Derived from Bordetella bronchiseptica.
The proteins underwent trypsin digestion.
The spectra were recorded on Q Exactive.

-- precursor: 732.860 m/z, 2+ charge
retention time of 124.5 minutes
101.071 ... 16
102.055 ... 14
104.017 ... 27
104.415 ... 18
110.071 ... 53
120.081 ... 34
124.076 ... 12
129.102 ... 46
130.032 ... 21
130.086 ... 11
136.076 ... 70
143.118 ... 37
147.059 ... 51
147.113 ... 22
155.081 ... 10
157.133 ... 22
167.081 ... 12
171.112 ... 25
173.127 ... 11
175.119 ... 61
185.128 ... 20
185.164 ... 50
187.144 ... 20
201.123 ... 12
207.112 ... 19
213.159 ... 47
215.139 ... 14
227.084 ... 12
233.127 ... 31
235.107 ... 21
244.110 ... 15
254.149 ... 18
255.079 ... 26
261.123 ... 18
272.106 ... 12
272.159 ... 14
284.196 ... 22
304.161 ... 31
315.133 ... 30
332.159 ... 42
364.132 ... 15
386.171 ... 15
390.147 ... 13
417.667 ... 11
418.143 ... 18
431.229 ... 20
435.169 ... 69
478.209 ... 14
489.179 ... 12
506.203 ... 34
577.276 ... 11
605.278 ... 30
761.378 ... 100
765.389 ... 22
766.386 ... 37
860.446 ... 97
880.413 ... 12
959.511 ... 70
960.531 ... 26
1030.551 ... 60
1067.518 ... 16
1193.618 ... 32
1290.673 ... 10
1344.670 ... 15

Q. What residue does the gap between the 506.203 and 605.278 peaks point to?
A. Gap: 99.075 | Match: valine (V) | Residue mass: 99.068

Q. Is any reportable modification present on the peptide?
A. Yes, as follows: propionamide on C1.

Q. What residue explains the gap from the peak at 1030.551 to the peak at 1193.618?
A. Gap of 163.067 observed, consistent with residue mass 163.063 for tyrosine (Y).

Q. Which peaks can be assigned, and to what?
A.
102.055 → E immonium
136.076 → Y immonium
143.118 → internal-AV-CO
147.059 → a1+
171.112 → internal-AV
175.119 → y1+
207.112 → internal-YA-CO
233.127 → internal-PY-CO
235.107 → internal-YA
244.110 → a2+
254.149 → internal-VAT-H2O
261.123 → internal-PY
272.106 → b2+
272.159 → internal-VAT
304.161 → y2+
332.159 → internal-PYA
431.229 → internal-PYAV
435.169 → b3+
478.209 → a4+
506.203 → b4+
577.276 → a5+
605.278 → b5+
860.446 → b8+
959.511 → y9+
1030.551 → y10+
1193.618 → y11+
1290.673 → y12+

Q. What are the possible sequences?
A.
1. C(pam)PYAVVGVATEER (prob. 0.90)

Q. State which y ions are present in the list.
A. y1, y2, y9, y10, y11 and y12.